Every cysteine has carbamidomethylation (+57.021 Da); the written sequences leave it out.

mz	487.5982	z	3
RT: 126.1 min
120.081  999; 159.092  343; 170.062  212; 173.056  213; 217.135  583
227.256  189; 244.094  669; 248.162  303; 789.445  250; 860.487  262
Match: DGAIPFAWELLTK
Reliability: 0.90
PTMs: none; Calculated monoisotopic mass: 1459.7711 Da; Error: +1.1 ppm; Bonds covered: 5 of 12; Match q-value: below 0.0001; From protein: Alanine--tRNA ligase (alaS, A1AZL6); Position in protein: 104-116; Order not shown by the fragments: D1-G2, I4-F6, W8-L11, T12-K13
Assigned peaks: [(120.081, "imm. F"), (159.092, "imm. W"), (173.056, "b2"), (244.094, "b3"), (248.162, "y2"), (789.445, "y6"), (860.487, "y7")]

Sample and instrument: The origin of the sample is Paracoccus denitrificans PD1222. Sample conditions: strain: PD1222; material: cells; time: mid-exponential phase; extract: SDS lysate, tryptic peptides (SP3). The protease used was trypsin. The spectra were recorded on Q Exactive.